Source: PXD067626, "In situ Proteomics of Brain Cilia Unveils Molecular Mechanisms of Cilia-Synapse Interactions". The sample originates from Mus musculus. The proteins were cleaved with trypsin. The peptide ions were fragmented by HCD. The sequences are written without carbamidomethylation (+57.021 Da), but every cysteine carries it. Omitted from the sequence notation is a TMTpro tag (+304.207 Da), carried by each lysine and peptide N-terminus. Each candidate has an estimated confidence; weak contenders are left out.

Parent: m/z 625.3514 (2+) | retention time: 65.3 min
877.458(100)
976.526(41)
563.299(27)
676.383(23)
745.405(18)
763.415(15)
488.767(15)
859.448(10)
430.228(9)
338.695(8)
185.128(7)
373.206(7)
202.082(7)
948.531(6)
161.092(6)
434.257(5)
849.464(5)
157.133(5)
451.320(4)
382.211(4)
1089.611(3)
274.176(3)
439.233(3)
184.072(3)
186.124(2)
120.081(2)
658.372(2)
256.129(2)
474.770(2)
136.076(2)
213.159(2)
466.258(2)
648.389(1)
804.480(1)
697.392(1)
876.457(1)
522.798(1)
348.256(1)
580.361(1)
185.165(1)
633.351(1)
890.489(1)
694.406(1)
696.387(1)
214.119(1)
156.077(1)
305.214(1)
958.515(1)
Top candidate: EELSNVLAA
Confidence in the match: 99%
Next best: none found
PTMs: only the fixed ones | Mass error: -0.3 ppm | Matched intensity: 80% | Backbone bonds with an ion: 7 of 8 | Termini: one end was not made by the enzyme
Fragment matches: 157.133 [internal LA-CO] | 161.092 [y2] | 184.072 [internal SN-H2O] | 185.128 [internal LA] | 185.165 [internal VL-CO] | 186.124 [internal NV-CO] | 202.082 [internal SN] | 213.159 [internal VL] | 214.119 [internal NV] | 274.176 [y3] | 305.214 [cleaved tag] | 434.257 [b1] | 563.299 [b2] | 648.389 [a3] | 658.372 [b3-H2O] | 676.383 [b3] | 745.405 [b4-H2O] | 763.415 [b4] | 849.464 [a5] | 859.448 [b5-H2O] | 877.458 [b5] | 948.531 [a6] | 958.515 [b6-H2O] | 976.526 [b6] | 1089.611 [b7]